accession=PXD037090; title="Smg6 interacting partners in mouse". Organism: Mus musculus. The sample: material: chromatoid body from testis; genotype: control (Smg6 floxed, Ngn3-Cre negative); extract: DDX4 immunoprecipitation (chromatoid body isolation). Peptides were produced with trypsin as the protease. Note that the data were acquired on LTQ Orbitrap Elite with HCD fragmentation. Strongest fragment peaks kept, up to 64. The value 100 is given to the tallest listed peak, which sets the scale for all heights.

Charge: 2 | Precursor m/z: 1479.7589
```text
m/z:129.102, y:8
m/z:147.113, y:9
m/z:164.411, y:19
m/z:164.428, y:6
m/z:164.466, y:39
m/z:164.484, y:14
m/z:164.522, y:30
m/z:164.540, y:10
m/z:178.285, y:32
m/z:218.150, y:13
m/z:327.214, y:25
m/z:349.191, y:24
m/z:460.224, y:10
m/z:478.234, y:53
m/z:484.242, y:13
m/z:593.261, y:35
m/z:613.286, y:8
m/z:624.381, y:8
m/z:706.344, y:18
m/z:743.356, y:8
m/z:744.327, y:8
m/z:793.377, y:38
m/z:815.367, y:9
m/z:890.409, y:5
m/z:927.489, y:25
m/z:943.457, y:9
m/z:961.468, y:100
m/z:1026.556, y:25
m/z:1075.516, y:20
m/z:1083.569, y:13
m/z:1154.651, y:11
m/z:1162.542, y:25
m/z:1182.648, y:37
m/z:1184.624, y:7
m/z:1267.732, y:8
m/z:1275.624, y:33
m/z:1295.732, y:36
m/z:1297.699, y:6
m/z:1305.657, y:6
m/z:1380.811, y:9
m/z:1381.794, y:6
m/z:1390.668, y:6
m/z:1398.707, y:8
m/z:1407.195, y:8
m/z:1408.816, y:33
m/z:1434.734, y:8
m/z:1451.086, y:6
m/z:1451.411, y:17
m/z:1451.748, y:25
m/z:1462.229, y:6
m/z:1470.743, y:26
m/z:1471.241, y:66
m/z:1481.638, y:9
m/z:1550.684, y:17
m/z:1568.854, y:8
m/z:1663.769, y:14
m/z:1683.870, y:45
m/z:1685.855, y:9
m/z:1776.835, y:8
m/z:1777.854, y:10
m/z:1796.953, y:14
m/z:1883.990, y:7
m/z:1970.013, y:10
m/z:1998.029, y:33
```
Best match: LGRPSLSSEVGVIIC(cam)DISNPASLDEMAK, probability 90%
Modifications: carbamidomethylation on C15 | Chemical formula: C125H212N34O44S2 | Source protein: Saccharopine dehydrogenase-like oxidoreductase (Sccpdh, Q8R127) | Neutral mass: 2957.503 Da | Order not fixed by the main ion series: L1-R3, P4-L6, S7-E9, P20-A21
Fragment assignments:
```text
m/z:129.102, y:8, label:y1-H2O
m/z:147.113, y:9, label:y1
m/z:164.411, y:19, label:none
m/z:164.428, y:6, label:none
m/z:164.466, y:39, label:none
m/z:164.484, y:14, label:none
m/z:164.522, y:30, label:none
m/z:164.540, y:10, label:none
m/z:178.285, y:32, label:none
m/z:218.150, y:13, label:y2
m/z:327.214, y:25, label:b3
m/z:349.191, y:24, label:y3
m/z:460.224, y:10, label:y4-H2O
m/z:478.234, y:53, label:y4
m/z:484.242, y:13, label:int PASLD
m/z:593.261, y:35, label:y5
m/z:613.286, y:8, label:int PASLDE
m/z:624.381, y:8, label:b6
m/z:706.344, y:18, label:y6
m/z:743.356, y:8, label:none
m/z:744.327, y:8, label:none
m/z:793.377, y:38, label:y7
m/z:815.367, y:9, label:none
m/z:890.409, y:5, label:none
m/z:927.489, y:25, label:b9
m/z:943.457, y:9, label:y9-H2O
m/z:961.468, y:100, label:y9
m/z:1026.556, y:25, label:b10
m/z:1075.516, y:20, label:y10
m/z:1083.569, y:13, label:b11
m/z:1154.651, y:11, label:a12
m/z:1162.542, y:25, label:y11
m/z:1182.648, y:37, label:b12
m/z:1184.624, y:7, label:none
m/z:1267.732, y:8, label:a13
m/z:1275.624, y:33, label:y12
m/z:1295.732, y:36, label:b13
m/z:1297.699, y:6, label:none
m/z:1305.657, y:6, label:b25++
m/z:1380.811, y:9, label:none
m/z:1381.794, y:6, label:none
m/z:1390.668, y:6, label:none
m/z:1398.707, y:8, label:none
m/z:1407.195, y:8, label:none
m/z:1408.816, y:33, label:b14
m/z:1434.734, y:8, label:none
m/z:1451.086, y:6, label:none
m/z:1451.411, y:17, label:none
m/z:1451.748, y:25, label:none
m/z:1462.229, y:6, label:none
m/z:1470.743, y:26, label:precursor-H2O++
m/z:1471.241, y:66, label:precursor-NH3++
m/z:1481.638, y:9, label:none
m/z:1550.684, y:17, label:y14
m/z:1568.854, y:8, label:b15
m/z:1663.769, y:14, label:y15
m/z:1683.870, y:45, label:b16
m/z:1685.855, y:9, label:none
m/z:1776.835, y:8, label:none
m/z:1777.854, y:10, label:none
m/z:1796.953, y:14, label:b17
m/z:1883.990, y:7, label:b18
m/z:1970.013, y:10, label:none
m/z:1998.029, y:33, label:b19
```